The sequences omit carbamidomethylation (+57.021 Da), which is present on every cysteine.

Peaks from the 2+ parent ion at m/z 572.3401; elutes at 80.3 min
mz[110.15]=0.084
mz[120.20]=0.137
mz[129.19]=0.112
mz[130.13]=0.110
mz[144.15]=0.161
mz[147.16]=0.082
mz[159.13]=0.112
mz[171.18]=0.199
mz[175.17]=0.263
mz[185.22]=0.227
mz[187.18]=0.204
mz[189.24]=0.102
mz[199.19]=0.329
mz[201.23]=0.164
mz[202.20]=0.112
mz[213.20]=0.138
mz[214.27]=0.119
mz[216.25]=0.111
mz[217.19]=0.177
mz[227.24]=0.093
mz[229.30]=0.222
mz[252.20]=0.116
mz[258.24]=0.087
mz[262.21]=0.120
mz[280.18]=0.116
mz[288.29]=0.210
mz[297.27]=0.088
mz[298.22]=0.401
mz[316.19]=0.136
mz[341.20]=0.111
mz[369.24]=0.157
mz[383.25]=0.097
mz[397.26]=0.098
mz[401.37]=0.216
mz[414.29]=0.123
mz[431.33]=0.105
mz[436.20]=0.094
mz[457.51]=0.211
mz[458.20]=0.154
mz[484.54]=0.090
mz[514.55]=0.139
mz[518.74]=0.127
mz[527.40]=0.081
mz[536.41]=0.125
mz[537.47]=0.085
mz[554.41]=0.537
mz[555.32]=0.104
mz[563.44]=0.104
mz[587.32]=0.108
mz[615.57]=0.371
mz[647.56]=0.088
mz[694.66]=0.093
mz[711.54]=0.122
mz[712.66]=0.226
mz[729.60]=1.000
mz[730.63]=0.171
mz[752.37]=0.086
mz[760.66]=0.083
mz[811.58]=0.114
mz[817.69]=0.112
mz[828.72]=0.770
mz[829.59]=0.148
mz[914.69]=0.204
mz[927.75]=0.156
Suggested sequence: ESVVNTLLLR (confidence 99%)
Chemical formula: C50H90N14O16
Calculated mass: 1142.6659 Da
Error: -0.2 ppm
Intensity explained: 44%
Bond coverage: 7 of 9
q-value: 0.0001
Labelled peaks: 175.17 is y1, 189.24 is a2, 199.19 is b2-18, 217.19 is b2, 288.29 is y2 or a3, 298.22 is b3-18, 316.19 is b3, 397.26 is b4-18, 401.37 is y3, 514.55 is y4, 563.44 is parent-18^2+, 615.57 is y5, 711.54 is y6-18, 729.60 is y6, 730.63 is y6 13C, 828.72 is y7, 829.59 is y7 13C, 927.75 is y8

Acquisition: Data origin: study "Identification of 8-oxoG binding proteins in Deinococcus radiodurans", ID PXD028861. Origin (species): Deinococcus radiodurans R1 = ATCC 13939 = DSM 20539. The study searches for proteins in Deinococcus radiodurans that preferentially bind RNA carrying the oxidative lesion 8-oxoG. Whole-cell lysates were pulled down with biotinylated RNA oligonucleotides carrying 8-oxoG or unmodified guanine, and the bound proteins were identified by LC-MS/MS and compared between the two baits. Proteolysis: trypsin. Acquired with HCD fragmentation. The fragment scans are low resolution (about ±0.5 m/z).